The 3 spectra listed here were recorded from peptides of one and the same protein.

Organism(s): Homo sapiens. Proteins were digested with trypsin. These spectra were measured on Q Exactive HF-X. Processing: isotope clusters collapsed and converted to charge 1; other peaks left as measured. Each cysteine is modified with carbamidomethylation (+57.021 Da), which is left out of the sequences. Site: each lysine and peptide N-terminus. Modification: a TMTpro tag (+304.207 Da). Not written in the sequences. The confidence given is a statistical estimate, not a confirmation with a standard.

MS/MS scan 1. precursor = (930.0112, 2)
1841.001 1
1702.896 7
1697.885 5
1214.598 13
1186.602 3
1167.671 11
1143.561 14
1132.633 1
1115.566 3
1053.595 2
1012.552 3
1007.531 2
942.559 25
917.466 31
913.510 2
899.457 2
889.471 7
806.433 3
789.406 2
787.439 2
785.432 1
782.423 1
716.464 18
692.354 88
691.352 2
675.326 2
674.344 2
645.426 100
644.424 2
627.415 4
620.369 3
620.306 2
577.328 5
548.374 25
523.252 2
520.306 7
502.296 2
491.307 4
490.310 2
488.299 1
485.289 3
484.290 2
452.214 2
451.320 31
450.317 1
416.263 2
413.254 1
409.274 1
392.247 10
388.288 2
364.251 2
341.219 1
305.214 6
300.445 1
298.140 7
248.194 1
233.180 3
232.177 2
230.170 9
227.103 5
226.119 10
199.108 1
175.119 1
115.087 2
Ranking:
1. SQGDPQPEAPPK - 99%
Fragment assignments:
1841.001 1 [none]
1702.896 7 [none]
1697.885 5 [none]
1214.598 13 [b9]
1186.602 3 [a9]
1167.671 11 [y8]
1143.561 14 [b8]
1132.633 1 [none]
1115.566 3 [a8]
1053.595 2 [y7-NH3]
1012.552 3 [none]
1007.531 2 [none]
942.559 25 [y6]
917.466 31 [b6]
913.510 2 [none]
899.457 2 [b6-H2O]
889.471 7 [a6]
806.433 3 [none]
789.406 2 [b5]
787.439 2 [none]
785.432 1 [none]
782.423 1 [none]
716.464 18 [y4]
692.354 88 [b4]
691.352 2 [none]
675.326 2 [b4-NH3]
674.344 2 [b4-H2O]
645.426 100 [y3]
644.424 2 [none]
627.415 4 [y3-H2O]
620.369 3 [none]
620.306 2 [int. PQPEAP]
577.328 5 [b3]
548.374 25 [y2]
523.252 2 [int. PQPEA]
520.306 7 [b2]
502.296 2 [b2-H2O]
491.307 4 [none]
490.310 2 [none]
488.299 1 [none]
485.289 3 [none]
484.290 2 [none]
452.214 2 [int. PQPE]
451.320 31 [y1]
450.317 1 [none]
416.263 2 [none]
413.254 1 [none]
409.274 1 [none]
392.247 10 [b1]
388.288 2 [none]
364.251 2 [a1]
341.219 1 [none]
305.214 6 [tag ion]
300.445 1 [none]
298.140 7 [int. PEA]
248.194 1 [none]
233.180 3 [none]
232.177 2 [none]
230.170 9 [none]
227.103 5 [int. PE]
226.119 10 [int. PQ]
199.108 1 [int. PE-CO]
175.119 1 [none]
115.087 2 [none]

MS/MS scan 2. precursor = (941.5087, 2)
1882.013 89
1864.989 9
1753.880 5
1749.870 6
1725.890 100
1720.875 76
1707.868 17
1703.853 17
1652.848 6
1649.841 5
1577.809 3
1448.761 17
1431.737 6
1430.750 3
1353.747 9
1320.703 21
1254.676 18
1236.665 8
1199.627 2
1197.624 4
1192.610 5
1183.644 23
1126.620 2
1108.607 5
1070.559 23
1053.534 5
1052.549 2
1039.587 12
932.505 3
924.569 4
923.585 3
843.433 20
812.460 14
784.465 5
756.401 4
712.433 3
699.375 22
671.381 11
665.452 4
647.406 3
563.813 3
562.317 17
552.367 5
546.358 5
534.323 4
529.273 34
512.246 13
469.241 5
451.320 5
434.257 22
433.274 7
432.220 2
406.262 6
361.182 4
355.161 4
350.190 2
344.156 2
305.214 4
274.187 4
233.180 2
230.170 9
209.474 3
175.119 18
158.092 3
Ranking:
1. EQHLQVSQVPAGER - 99%
Fragment assignments:
1882.013 89 [p]
1864.989 9 [none]
1753.880 5 [none]
1749.870 6 [none]
1725.890 100 [none]
1720.875 76 [none]
1707.868 17 [none]
1703.853 17 [none]
1652.848 6 [none]
1649.841 5 [none]
1577.809 3 [none]
1448.761 17 [y13]
1431.737 6 [y13-NH3]
1430.750 3 [y13-H2O]
1353.747 9 [b9]
1320.703 21 [y12]
1254.676 18 [b8]
1236.665 8 [b8-H2O]
1199.627 2 [none]
1197.624 4 [none]
1192.610 5 [none]
1183.644 23 [y11]
1126.620 2 [b7]
1108.607 5 [b7-H2O]
1070.559 23 [y10]
1053.534 5 [y10-NH3]
1052.549 2 [y10-H2O]
1039.587 12 [b6]
932.505 3 [p-H2O(2+)]
924.569 4 [none]
923.585 3 [none]
843.433 20 [y8]
812.460 14 [b4]
784.465 5 [a4]
756.401 4 [y7]
712.433 3 [none]
699.375 22 [b3]
671.381 11 [a3]
665.452 4 [none]
647.406 3 [none]
563.813 3 [b7(2+)]
562.317 17 [b2]
552.367 5 [none]
546.358 5 [none]
534.323 4 [a2]
529.273 34 [y5]
512.246 13 [y5-NH3]
469.241 5 [none]
451.320 5 [none]
434.257 22 [b1]
433.274 7 [none]
432.220 2 [y4]
406.262 6 [a1]
361.182 4 [y3]
355.161 4 [int. PAGE]
350.190 2 [none]
344.156 2 [y3-NH3]
305.214 4 [tag ion]
274.187 4 [none]
233.180 2 [none]
230.170 9 [none]
209.474 3 [none]
175.119 18 [y1]
158.092 3 [y1-NH3]

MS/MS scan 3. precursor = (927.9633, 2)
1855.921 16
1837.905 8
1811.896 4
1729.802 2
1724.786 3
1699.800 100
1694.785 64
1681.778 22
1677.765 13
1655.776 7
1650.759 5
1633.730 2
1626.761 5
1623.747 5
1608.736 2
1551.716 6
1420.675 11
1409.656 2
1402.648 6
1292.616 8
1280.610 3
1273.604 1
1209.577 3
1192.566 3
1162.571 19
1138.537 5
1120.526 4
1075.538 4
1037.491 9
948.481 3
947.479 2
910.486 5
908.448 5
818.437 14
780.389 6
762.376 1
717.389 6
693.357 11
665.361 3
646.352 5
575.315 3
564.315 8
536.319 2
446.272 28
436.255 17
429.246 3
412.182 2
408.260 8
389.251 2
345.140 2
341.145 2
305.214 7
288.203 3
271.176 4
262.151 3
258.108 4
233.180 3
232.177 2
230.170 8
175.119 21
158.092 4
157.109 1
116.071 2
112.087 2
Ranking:
1. MQESQETAAEGTLR - 99%
Fragment assignments:
1855.921 16 [none]
1837.905 8 [none]
1811.896 4 [none]
1729.802 2 [none]
1724.786 3 [none]
1699.800 100 [none]
1694.785 64 [none]
1681.778 22 [none]
1677.765 13 [none]
1655.776 7 [none]
1650.759 5 [none]
1633.730 2 [none]
1626.761 5 [none]
1623.747 5 [none]
1608.736 2 [none]
1551.716 6 [none]
1420.675 11 [none]
1409.656 2 [b10]
1402.648 6 [y13-NH3]
1292.616 8 [none]
1280.610 3 [b9]
1273.604 1 [y12-H2O]
1209.577 3 [b8]
1192.566 3 [none]
1162.571 19 [y11]
1138.537 5 [b7]
1120.526 4 [b7-H2O]
1075.538 4 [y10]
1037.491 9 [b6]
948.481 3 [y9 13C]
947.479 2 [y9]
910.486 5 [none]
908.448 5 [b5]
818.437 14 [y8]
780.389 6 [b4]
762.376 1 [b4-H2O]
717.389 6 [y7]
693.357 11 [b3]
665.361 3 [a3]
646.352 5 [y6]
575.315 3 [y5]
564.315 8 [b2]
536.319 2 [a2]
446.272 28 [y4]
436.255 17 [b1]
429.246 3 [y4-NH3]
412.182 2 [none]
408.260 8 [a1]
389.251 2 [y3]
345.140 2 [int. QES]
341.145 2 [none]
305.214 7 [tag ion]
288.203 3 [y2]
271.176 4 [y2-NH3]
262.151 3 [none]
258.108 4 [int. AEG]
233.180 3 [none]
232.177 2 [none]
230.170 8 [none]
175.119 21 [y1]
158.092 4 [y1-NH3]
157.109 1 [y1-H2O]
116.071 2 [none]
112.087 2 [R-NH3 immonium]

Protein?
Xin actin-binding repeat-containing protein 1 (XIRP1, Q702N8).